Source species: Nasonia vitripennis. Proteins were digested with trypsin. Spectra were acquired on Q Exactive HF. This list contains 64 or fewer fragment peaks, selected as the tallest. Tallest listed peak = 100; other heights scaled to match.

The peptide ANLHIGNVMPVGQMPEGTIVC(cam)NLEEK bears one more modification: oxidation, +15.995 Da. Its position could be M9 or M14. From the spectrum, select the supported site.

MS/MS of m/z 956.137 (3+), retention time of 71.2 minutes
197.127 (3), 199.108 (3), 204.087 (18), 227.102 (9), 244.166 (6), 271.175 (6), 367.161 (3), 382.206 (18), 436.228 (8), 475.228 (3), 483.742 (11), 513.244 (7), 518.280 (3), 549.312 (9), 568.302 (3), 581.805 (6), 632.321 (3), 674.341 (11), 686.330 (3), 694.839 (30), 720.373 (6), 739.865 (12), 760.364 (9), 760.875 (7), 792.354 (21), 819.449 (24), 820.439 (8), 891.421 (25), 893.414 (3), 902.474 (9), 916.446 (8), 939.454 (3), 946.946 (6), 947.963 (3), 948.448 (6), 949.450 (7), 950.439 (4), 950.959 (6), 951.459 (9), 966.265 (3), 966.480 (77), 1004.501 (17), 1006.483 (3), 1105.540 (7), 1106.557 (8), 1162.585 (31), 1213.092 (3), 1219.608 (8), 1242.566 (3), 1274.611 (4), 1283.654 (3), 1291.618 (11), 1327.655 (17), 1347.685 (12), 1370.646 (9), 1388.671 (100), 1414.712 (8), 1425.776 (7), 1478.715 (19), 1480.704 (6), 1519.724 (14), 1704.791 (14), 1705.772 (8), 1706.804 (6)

The modified residue is M9: ANLHIGNVM(ox)PVGQMPEGTIVC(cam)NLEEK. Placement on M9 fits b9 at 966.480, b13 at 1347.685 and y13 at 1519.724; placement on M14 does not.

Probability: 99%
What each peak is:
- int(PV), 197.127
- int(PE-28), 199.108
- int(PE), 227.102
- a3, 271.175
- int(PVGQ), 382.206
- b4, 436.228
- b9-17^2+, 475.228
- b9^2+, 483.742
- int(PVGQM), 513.244
- y4, 518.280
- b5, 549.312
- b11^2+, 581.805
- y5, 632.321
- b13^2+, 674.341
- y12-17^2+, 686.330
- y12^2+, 694.839
- b7, 720.373
- b14^2+, 739.865
- y13^2+, 760.364
- y6, 792.354
- b8, 819.449
- y7, 891.421
- y16-18^2+, 893.414
- b9-64, 902.474
- b9-17, 949.450
- y17^2+, 950.959
- y17^2+ isotope, 951.459
- b9, 966.480
- y8, 1004.501
- y9, 1105.540
- b11, 1162.585
- b12, 1219.608
- y11-17, 1274.611
- y11, 1291.618
- b13, 1347.685
- y12-18, 1370.646
- y12, 1388.671
- b14-64, 1414.712
- b14, 1478.715
- y13, 1519.724
- b16, 1704.791